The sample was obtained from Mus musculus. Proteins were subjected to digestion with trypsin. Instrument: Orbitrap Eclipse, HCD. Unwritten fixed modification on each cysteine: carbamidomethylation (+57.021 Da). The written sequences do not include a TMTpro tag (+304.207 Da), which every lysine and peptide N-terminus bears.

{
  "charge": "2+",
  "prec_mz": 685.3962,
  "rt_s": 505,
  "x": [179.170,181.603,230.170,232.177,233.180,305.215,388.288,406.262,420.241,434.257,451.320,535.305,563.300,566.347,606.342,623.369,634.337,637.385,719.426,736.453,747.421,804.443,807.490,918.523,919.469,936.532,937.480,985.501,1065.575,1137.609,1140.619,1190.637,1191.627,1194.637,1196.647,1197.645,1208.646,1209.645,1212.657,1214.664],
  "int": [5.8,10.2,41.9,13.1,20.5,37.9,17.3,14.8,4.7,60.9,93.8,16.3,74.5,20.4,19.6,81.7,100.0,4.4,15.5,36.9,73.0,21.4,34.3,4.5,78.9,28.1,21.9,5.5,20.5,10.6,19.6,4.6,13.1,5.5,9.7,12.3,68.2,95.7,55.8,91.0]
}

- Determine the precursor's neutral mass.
  The calculation (m/z − 1.00728) × 2 returns 1368.778 Da.

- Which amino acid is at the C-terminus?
  Residue: lysine (K).

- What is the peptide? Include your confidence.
  EEALGDK
Probability: 99%

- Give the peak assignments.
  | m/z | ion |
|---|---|
| 634.337 | b3 |
| 451.320 | y1 |
| 623.369 | y3 |
| 919.469 | b6 |
| 563.300 | b2 |
| 747.421 | b4 |
| 434.257 | b1 |
| 305.215 | cleaved tag |
| 736.453 | y4 |
| 807.490 | y5 |
| 936.532 | y6 |
| 804.443 | b5 |
| 566.347 | y2 |
| 606.342 | a3 |
| 535.305 | a2 |
| 719.426 | y4-NH3 |
| 406.262 | a1 |
| 918.523 | y6-H2O |

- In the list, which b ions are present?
  b1, b2, b3, b4, b5 and b6.

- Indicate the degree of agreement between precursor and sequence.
  Expected m/z 685.3946; deviation +2.4 ppm.

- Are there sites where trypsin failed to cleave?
  Count: 0.